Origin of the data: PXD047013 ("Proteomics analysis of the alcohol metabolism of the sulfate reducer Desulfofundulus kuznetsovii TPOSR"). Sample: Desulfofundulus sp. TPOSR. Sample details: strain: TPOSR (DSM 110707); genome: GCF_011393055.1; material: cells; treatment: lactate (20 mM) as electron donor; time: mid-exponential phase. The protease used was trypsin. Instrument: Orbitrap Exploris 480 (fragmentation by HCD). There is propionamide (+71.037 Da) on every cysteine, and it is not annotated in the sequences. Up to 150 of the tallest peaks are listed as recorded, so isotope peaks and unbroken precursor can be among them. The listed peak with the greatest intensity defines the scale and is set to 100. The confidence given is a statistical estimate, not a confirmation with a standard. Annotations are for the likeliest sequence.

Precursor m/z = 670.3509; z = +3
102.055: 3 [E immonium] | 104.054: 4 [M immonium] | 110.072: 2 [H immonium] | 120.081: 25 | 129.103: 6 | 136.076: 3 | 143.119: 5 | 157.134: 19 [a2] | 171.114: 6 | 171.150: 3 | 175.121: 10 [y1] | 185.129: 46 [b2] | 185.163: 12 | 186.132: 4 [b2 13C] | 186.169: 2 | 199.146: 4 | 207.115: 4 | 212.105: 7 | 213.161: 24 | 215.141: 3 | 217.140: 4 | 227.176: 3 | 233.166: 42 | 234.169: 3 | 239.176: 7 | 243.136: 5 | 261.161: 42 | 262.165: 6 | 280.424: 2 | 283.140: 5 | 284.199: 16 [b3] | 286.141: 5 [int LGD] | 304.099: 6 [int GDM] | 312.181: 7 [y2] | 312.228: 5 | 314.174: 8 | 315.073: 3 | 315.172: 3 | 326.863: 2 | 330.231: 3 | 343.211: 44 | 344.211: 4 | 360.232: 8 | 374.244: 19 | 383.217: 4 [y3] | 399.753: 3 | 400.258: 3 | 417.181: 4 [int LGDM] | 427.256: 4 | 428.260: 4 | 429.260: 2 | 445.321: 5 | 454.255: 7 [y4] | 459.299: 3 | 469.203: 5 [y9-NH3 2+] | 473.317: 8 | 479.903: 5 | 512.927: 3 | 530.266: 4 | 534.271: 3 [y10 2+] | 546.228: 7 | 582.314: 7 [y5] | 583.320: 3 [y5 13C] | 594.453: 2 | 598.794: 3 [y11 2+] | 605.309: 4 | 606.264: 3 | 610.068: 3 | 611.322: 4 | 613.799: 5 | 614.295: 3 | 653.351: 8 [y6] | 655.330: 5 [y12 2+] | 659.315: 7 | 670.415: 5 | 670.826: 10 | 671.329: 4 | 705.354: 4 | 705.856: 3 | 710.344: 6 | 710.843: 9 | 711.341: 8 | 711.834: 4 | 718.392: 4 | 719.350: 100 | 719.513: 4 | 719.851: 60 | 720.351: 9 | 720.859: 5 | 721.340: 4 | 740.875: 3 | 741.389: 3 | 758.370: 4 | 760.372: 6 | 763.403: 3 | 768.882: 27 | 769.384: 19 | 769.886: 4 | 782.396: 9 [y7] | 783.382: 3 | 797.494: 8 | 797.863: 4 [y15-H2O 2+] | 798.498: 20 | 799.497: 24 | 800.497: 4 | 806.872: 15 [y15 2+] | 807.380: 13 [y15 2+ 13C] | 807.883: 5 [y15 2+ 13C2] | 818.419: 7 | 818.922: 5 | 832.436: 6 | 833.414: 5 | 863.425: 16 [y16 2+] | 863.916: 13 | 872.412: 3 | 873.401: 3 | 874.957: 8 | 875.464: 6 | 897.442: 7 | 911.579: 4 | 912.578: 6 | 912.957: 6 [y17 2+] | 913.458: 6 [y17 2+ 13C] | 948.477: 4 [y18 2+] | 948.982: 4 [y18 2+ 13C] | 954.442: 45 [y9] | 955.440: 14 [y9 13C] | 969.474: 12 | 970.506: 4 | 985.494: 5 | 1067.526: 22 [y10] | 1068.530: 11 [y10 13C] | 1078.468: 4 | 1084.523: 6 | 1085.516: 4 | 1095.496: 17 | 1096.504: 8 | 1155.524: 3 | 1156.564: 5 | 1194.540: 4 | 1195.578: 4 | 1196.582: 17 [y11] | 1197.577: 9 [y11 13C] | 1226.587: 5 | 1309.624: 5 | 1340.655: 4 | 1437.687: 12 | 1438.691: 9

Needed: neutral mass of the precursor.
Computed: 2008.031 Da. Method: (m/z − 1.00728) × 3.

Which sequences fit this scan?
IAVLGDMLELGDEAQAAHR (90%)

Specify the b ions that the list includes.
b2 and b3.

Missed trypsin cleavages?
Zero.

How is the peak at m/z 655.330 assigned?
The signal at m/z 655.330 corresponds to y12 2+, namely the last 12 residues (LELGDEAQAAHR), charge 2+.

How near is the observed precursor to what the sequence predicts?
We calculate m/z 670.3422, so the error is +13.0 ppm.